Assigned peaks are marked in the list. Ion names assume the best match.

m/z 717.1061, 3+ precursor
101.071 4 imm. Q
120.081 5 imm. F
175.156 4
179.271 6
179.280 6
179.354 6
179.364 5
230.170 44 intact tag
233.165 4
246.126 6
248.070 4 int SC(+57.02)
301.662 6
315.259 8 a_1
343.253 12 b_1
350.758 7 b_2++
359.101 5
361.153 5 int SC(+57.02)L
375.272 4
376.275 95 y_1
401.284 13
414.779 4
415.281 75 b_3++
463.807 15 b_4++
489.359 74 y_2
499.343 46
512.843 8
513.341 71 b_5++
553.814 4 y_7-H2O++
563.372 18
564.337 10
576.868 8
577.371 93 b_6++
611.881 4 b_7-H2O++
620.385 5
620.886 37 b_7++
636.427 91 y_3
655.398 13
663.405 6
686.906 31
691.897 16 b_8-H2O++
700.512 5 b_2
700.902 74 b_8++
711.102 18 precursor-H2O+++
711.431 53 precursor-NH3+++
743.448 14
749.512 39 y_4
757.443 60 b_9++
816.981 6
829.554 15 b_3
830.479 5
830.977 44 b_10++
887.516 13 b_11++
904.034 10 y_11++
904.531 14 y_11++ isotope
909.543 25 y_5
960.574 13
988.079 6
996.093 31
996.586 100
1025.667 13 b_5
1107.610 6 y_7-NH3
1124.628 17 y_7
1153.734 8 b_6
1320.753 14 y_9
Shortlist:
1) (+229.16)-IK(+229.16)EPVQSC(+57.02)LFIK(+229.16) 99%
Mods: a TMT 6/10/11-plex tag on the N-terminus, a TMT 6/10/11-plex tag on K2, carbamidomethylation on C8 and a TMT 6/10/11-plex tag on K12
Elemental formula: C91[13C]12H172N19[15N]3O24S
Mass error: +0.7 ppm
Intensity explained: 74%
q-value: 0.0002
Protein match: SufD family Fe-S cluster assembly protein (DQK91_11755, A0A6P1ZIQ2)
Neutral mass: 2148.296 Da

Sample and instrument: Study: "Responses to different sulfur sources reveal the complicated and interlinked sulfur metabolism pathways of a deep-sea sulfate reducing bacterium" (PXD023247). The sample derives from Oceanidesulfovibrio marinus. Sample details: run type: fraction series; strain: CS1; material: cells. Proteins were digested with trypsin. Measured on Q Exactive Plus (HCD).